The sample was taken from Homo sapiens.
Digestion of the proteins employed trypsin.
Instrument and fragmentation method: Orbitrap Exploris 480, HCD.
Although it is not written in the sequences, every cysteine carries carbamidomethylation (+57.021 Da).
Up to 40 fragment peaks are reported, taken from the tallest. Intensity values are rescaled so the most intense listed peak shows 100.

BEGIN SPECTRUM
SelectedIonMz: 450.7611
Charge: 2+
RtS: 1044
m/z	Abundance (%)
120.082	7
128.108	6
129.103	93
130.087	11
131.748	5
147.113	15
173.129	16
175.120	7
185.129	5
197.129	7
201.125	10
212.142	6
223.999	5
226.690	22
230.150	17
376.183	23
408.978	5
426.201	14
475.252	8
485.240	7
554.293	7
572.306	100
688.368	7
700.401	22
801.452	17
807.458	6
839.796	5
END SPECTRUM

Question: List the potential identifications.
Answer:
#1 VTKPVGGDK: almost certain

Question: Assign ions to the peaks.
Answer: y1-H2O = 129.103 | y1-NH3 = 130.087 | y1 = 147.113 | a2 = 173.129 | internal PV = 197.129 | b2 = 201.125 | internal TK = 230.150 | y4 = 376.183 | internal PVGGD = 426.201 | y5 = 475.252 | y6-H2O = 554.293 | y6 = 572.306 | y7 = 700.401 | y8 = 801.452

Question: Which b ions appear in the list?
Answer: b2.

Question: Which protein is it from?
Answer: Large ribosomal subunit protein eL6 (RPL6, Q02878), residues 92 to 100.

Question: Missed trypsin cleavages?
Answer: None.